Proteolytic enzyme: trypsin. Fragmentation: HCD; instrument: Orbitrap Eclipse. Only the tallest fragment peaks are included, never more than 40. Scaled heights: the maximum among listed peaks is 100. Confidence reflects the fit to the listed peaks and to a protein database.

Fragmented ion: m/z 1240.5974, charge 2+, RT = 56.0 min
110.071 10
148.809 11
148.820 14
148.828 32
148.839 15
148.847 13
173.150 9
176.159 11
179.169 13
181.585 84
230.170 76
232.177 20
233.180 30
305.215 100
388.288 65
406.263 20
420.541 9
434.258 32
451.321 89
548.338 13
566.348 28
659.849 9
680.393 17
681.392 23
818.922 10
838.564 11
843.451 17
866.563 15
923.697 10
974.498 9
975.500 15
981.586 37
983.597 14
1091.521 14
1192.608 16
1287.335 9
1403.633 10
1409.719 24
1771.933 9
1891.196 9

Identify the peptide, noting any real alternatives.
1. (tmtpro)-EK(tmtpro)DS(ph)NEDMYNDK(tmtpro) | almost certain, 99%

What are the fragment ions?
m/z 305.215: cleaved tag
m/z 451.321: y1
m/z 981.586: b3
m/z 434.258: b1
m/z 566.348: y2
m/z 406.263: a1
m/z 680.393: y3
m/z 843.451: y4
m/z 866.563: b2
m/z 548.338: y2-H2O
m/z 838.564: a2
m/z 974.498: y5

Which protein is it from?
FHA domain-containing protein, putative (PF3D7_1307800, Q8IEN7), residues 80 to 91.

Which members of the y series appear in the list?
y1, y2, y3, y4 and y5.

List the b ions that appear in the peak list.
b1, b2 and b3.